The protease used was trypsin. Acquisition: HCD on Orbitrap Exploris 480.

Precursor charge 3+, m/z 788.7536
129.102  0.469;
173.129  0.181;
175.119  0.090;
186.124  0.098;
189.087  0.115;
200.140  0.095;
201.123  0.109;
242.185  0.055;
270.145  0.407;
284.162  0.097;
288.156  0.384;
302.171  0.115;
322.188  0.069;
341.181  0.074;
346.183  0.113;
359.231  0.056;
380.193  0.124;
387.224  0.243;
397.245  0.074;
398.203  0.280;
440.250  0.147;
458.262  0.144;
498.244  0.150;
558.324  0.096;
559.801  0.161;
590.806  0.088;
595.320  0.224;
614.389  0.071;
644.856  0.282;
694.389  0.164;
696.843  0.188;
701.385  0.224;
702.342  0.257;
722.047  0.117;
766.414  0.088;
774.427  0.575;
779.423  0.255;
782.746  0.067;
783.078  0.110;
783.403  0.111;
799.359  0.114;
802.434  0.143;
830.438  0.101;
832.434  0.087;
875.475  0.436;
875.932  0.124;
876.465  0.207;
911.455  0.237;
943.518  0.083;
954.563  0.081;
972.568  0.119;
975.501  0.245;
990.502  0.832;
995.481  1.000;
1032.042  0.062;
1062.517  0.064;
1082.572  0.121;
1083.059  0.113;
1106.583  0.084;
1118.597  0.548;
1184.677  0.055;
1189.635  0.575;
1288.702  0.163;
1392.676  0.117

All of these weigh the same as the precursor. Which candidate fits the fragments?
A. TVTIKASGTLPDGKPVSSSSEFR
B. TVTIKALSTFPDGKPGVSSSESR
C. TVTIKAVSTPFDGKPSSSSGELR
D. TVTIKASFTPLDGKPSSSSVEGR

Result: A, TVTIKASGTLPDGKPVSSSSEFR. How many b and y ions does each candidate match? 17 for A, 9 for B, 9 for C and 10 for D.

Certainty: secure
Ions assigned:
173.129,a2
175.119,y1
201.123,b2
284.162,b3-H2O
302.171,b3
322.188,y2
397.245,b4-H2O
398.203,internal PDGK
498.244,y9++
590.806,y11++
614.389,b6
696.843,y13++
722.047,y21+++
782.746,parent-H2O+++
783.078,parent-NH3+++
799.359,y7
875.932,y17++
911.455,y18++
954.563,b10-H2O
972.568,b10
975.501,y19++
995.481,y9
1032.042,y20++
1082.572,y21++
1392.676,y13